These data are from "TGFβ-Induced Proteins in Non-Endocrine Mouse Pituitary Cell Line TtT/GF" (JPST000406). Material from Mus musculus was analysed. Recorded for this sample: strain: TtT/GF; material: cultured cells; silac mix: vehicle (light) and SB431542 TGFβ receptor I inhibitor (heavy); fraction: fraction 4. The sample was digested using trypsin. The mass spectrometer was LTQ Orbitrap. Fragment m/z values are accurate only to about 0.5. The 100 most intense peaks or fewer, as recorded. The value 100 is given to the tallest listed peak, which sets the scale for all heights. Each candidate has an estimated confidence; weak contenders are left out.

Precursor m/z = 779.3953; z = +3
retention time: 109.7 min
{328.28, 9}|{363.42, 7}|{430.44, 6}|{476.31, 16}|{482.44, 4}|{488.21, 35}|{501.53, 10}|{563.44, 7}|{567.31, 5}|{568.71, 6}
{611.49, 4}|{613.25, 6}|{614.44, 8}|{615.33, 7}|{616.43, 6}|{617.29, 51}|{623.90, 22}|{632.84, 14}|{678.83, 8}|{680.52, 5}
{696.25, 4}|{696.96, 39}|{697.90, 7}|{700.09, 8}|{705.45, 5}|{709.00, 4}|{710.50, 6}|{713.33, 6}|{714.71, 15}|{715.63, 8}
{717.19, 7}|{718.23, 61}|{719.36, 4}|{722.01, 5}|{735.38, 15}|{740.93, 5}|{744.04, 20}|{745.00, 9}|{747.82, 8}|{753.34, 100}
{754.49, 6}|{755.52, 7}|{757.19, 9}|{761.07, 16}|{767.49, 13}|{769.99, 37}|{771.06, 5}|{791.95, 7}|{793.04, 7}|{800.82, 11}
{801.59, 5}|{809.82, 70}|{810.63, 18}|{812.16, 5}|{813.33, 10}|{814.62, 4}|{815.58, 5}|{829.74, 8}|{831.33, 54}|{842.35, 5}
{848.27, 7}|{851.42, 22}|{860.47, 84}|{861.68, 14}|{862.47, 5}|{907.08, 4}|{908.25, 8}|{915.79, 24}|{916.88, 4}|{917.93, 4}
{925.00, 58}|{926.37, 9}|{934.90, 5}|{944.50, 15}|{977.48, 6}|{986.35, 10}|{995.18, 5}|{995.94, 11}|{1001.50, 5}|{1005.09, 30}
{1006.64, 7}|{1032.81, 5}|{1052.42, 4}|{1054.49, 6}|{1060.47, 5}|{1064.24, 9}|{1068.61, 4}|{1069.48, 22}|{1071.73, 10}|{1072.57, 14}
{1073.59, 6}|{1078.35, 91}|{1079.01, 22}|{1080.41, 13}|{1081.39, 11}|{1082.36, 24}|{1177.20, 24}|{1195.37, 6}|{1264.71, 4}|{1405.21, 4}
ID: DPSQVEHLASSLQLITEC(cam)FR(+6)
Certainty: near certain, 99%
Other candidates: none
Mods: carbamidomethylation on C18 and a heavy SILAC label on R20
Theoretical neutral mass: 2335.1574 Da
Precursor mass error: +2.9 ppm
Cleavages seen: 9 of 19
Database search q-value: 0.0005
Protein: Ataxin-10 (Atxn10, P28658)
Residues: 67-86
Organism: Mus musculus
Precursor neutral mass: 2335.164 Da
Residues whose order the peaks leave open: D1-A9, S10-L12
Ions assigned: 328.28 = y2 | 488.21 = y3 | 617.29 = y4 | 623.90 = b12-H2O(2+) | 632.84 = b12(2+) | 680.52 = y11(2+) | 696.96 = b13(2+) | 718.23 = y5 | 719.36 = y5 iso1 | 753.34 = b14(2+) | 809.82 = b15(2+) | 813.33 = y6-H2O | 831.33 = y6 | 851.42 = b16-H2O(2+) | 860.47 = b16(2+) | 925.00 = b17(2+) | 926.37 = y7-H2O | 944.50 = y7 | 977.48 = b9 | 995.94 = b18-H2O(2+) | 1005.09 = b18(2+) | 1054.49 = y8-H2O | 1069.48 = b19-H2O(2+) | 1072.57 = y8 | 1073.59 = y8 iso1 | 1078.35 = b19(2+) | 1264.71 = b12